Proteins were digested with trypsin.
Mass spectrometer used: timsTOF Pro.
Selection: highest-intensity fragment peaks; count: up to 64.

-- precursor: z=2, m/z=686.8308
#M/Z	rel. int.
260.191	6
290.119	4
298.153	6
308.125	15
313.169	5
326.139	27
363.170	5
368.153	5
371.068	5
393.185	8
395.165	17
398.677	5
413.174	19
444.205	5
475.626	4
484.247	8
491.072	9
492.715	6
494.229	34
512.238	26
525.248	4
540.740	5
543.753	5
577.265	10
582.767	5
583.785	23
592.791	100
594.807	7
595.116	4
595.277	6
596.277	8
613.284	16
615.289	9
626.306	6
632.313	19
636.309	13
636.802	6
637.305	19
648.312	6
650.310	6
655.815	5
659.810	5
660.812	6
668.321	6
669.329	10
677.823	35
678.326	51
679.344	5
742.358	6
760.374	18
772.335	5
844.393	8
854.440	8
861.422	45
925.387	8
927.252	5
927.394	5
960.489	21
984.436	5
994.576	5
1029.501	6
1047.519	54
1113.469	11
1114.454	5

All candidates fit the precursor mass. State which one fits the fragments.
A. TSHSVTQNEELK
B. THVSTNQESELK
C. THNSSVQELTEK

Pick A, TSHSVTQNEELK.

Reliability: 0.99
Ions assigned:
mz,ion
260.191,y2
298.153,a3
326.139,b3
395.165,b4-H2O
413.174,b4
484.247,a5
492.715,b9++
494.229,b5-H2O
512.238,b5
583.785,y10-H2O++
592.791,y10++
595.277,b6-H2O
613.284,b6
615.289,y5-NH3
632.313,y5
636.309,y11++
677.823,parent-H2O++
678.326,parent-NH3++
742.358,y6-H2O
760.374,y6
844.393,y7-NH3
861.422,y7
960.489,y8
984.436,b9
1029.501,y9-H2O
1047.519,y9
1113.469,b10